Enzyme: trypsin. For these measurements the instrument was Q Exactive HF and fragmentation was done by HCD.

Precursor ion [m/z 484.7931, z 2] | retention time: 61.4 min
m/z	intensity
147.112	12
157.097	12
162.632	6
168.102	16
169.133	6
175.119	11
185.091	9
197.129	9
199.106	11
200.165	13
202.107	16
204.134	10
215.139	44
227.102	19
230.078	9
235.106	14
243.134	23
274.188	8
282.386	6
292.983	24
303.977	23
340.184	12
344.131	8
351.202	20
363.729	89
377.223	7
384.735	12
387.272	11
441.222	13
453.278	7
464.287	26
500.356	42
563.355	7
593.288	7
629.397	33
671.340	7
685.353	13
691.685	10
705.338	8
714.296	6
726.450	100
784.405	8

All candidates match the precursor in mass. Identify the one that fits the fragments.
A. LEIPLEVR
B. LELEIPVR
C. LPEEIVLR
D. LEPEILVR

The answer is D, LEPEILVR.

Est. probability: 99%
Assignments: 175.119 = y1+; 199.106 = int EP-CO; 215.139 = a2+; 227.102 = int EP; 243.134 = b2+; 274.188 = y2+; 340.184 = b3+; 363.729 = y6++; 387.272 = y3+; 500.356 = y4+; 629.397 = y5+; 726.450 = y6+